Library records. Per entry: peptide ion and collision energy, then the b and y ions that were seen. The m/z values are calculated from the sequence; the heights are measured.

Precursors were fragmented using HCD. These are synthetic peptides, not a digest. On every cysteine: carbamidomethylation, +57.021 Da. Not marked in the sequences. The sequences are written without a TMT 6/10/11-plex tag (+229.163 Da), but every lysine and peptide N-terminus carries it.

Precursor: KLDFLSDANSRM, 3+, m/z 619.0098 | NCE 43
(150.058, 2) "y1"
(294.218, 11) "b1 2+"
(306.159, 2) "y2"
(350.760, 4) "b2 2+"
(393.191, 3) "y3"
(408.273, 100) "b3 2+"
(481.807, 15) "b4 2+"
(507.234, 3) "y4"
(538.349, 7) "b5 2+"
(578.271, 32) "y5"
(581.865, 4) "b6 2+"
(587.428, 2) "b1"
(639.379, 34) "b7 2+"
(674.897, 5) "b8 2+"
(693.298, 4) "y6"
(731.919, 2) "b9 2+"
(775.435, 3) "b10 2+"
(780.331, 9) "y7"
(815.539, 4) "b3"
(893.415, 3) "y8"
(962.608, 1) "b4"
(1040.483, 10) "y9"
(1155.510, 3) "y10"
(1268.594, 2) "y11"

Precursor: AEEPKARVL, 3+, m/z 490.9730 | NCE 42
(132.102, 14) "y1"
(231.170, 24) "y2"
(301.207, 41) "b1"
(387.271, 11) "y3"
(430.250, 90) "b2"
(456.813, 83) "y6 2+"
(458.309, 14) "y4"
(507.305, 100) "b5 2+"
(521.335, 23) "y7 2+"
(542.824, 44) "b6 2+"
(559.292, 89) "b3"
(585.856, 17) "y8 2+"
(620.874, 1) "b7 2+"
(656.345, 3) "b4"
(912.619, 10) "y6"
(1013.603, 3) "b5"
(1084.640, 4) "b6"
(1170.704, 1) "y8"

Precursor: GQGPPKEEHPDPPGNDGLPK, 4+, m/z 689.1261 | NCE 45
(237.168, 9) "y2 2+"
(287.192, 6) "b1"
(376.276, 26) "y1"
(415.250, 11) "b2"
(472.272, 23) "b3"
(473.328, 100) "y2"
(473.598, 4) "b9 3+"
(512.321, 9) "b6 2+"
(513.793, 3) "y8 2+"
(544.291, 6) "b11 3+"
(562.319, 10) "y9 2+"
(569.324, 3) "b4"
(576.843, 19) "b7 2+"
(586.413, 3) "y3"
(641.364, 36) "b8 2+"
(643.434, 13) "y4"
(709.893, 13) "b9 2+"
(758.461, 4) "y5"
(815.933, 10) "b11 2+"
(872.504, 2) "y6"
(929.525, 4) "y7"
(1026.578, 4) "y8"
(1123.631, 3) "y9"
(1152.678, 2) "b7"
(1281.720, 2) "b8"

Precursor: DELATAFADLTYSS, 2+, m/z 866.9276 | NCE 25
(193.082, 10) "y2"
(356.145, 20) "y3"
(457.193, 12) "y4"
(587.324, 12) "b3"
(658.361, 35) "b4"
(759.409, 37) "b5"
(830.446, 100) "b6"
(977.514, 49) "b7"
(1048.551, 47) "b8"
(1163.578, 63) "b9"
(1276.662, 31) "b10"
(1377.710, 22) "b11"

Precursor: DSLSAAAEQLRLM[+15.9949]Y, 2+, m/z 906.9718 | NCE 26
(345.197, 100) "b1"
(545.313, 50) "b3"
(686.375, 50) "b11 2+"
(816.435, 50) "b13 2+"

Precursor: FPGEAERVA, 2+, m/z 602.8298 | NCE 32
(189.123, 3) "y2"
(345.224, 11) "y3"
(377.239, 57) "b1"
(414.714, 2) "y8 2+"
(474.267, 4) "y4"
(508.772, 32) "b7 2+"
(531.313, 2) "b3"
(545.304, 15) "y5"
(558.306, 5) "b8 2+"
(660.355, 26) "b4"
(731.393, 20) "b5"
(828.421, 100) "y8"
(860.435, 13) "b6"

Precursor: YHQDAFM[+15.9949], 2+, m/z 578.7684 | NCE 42
(166.053, 35) "y1"
(313.122, 10) "y2"
(387.193, 100) "b4 2+"
(393.234, 28) "b1"
(422.711, 9) "b5 2+"
(530.292, 39) "b2"
(658.351, 5) "b3"
(773.378, 30) "b4"
(844.415, 6) "b5"

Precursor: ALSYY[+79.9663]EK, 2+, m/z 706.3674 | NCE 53
(301.207, 100) "b1"
(376.276, 20) "y1"
(414.291, 31) "b2"
(501.323, 26) "b3"
(505.318, 6) "y2"
(664.387, 5) "b4"

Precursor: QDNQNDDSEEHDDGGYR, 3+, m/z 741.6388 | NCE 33
(175.119, 37) "y1"
(358.229, 31) "b1"
(395.204, 7) "y3"
(410.173, 46) "y7 2+"
(452.225, 100) "y4"
(473.256, 60) "b2"
(474.694, 9) "y8 2+"
(567.252, 59) "y5"
(582.731, 19) "y10 2+"
(587.299, 37) "b3"
(640.245, 5) "y11 2+"
(682.279, 75) "y6"
(715.357, 34) "b4"
(819.338, 56) "y7"
(829.400, 16) "b5"
(944.427, 57) "b6"
(948.381, 29) "y8"
(1059.454, 41) "b7"
(1077.423, 21) "y9"
(1164.455, 17) "y10"
(1275.529, 14) "b9"
(1279.482, 11) "y11"
(1394.509, 6) "y12"
(1404.571, 15) "b10"

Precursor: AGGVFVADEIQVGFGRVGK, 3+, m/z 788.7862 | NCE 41
(120.081, 42) "imm. F"
(301.207, 48) "b1"
(358.229, 15) "b2"
(376.276, 36) "y1"
(415.250, 38) "b3"
(433.297, 36) "y2"
(514.319, 86) "b4"
(532.366, 34) "y3"
(645.398, 14) "y10 2+"
(661.387, 100) "b5"
(709.919, 32) "y11 2+"
(745.488, 11) "y5"
(760.456, 56) "b6"
(831.493, 13) "b7"
(852.486, 9) "y14 2+"
(926.020, 8) "y15 2+"
(946.520, 51) "b8"
(949.578, 29) "y7"
(1048.646, 18) "y8"
(1075.562, 32) "b9"

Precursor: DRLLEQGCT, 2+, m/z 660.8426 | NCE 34
(120.066, 19) "y1"
(280.096, 52) "y2"
(337.118, 6) "y3"
(345.197, 47) "b1"
(364.237, 20) "b4 2+"
(428.758, 100) "b5 2+"
(465.176, 8) "y4"
(492.787, 54) "b6 2+"
(501.298, 18) "b2"
(521.298, 50) "b7 2+"
(594.219, 2) "y5"
(601.313, 77) "b8 2+"
(614.382, 6) "b3"
(727.466, 9) "b4"
(856.509, 21) "b5"
(976.488, 15) "y8"
(984.568, 9) "b6"
(1041.589, 10) "b7"
(1201.620, 1) "b8"

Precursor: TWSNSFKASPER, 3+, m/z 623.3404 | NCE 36
(175.119, 100) "y1"
(331.218, 31) "b1"
(401.214, 17) "y3"
(458.774, 7) "y6 2+"
(488.246, 11) "y4"
(517.297, 13) "b2"
(532.309, 7) "y7 2+"
(559.283, 17) "y5"
(575.825, 13) "y8 2+"
(604.329, 17) "b3"
(632.846, 7) "y9 2+"
(655.369, 33) "b7 2+"
(676.362, 20) "y10 2+"
(690.887, 26) "b8 2+"
(718.372, 15) "b4"
(734.403, 39) "b9 2+"
(769.402, 31) "y11 2+"
(805.404, 15) "b5"
(847.451, 56) "b11 2+"
(916.541, 6) "y6"
(952.473, 7) "b6"
(1063.610, 4) "y7"
(1150.642, 4) "y8"
(1264.685, 4) "y9"
(1351.717, 6) "y10"
(1537.796, 9) "y11"

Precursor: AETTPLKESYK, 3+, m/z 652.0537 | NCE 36
(301.207, 49) "b1"
(376.276, 49) "y1"
(430.250, 62) "b2"
(531.298, 37) "b3"
(539.339, 26) "y2"
(556.839, 31) "y5 2+"
(600.374, 50) "b7 2+"
(613.381, 5) "y6 2+"
(626.371, 66) "y3"
(632.345, 64) "b4"
(661.908, 100) "y7 2+"
(664.895, 47) "b8 2+"
(708.411, 23) "b9 2+"
(712.432, 27) "y8 2+"
(729.398, 1) "b5"
(755.414, 45) "y4"
(762.956, 43) "y9 2+"
(789.943, 16) "b10 2+"
(827.477, 37) "y10 2+"
(842.482, 13) "b6"
(1112.672, 8) "y5"
(1199.740, 1) "b7"
(1225.756, 3) "y6"
(1322.808, 15) "y7"
(1328.783, 2) "b8"
(1423.856, 2) "y8"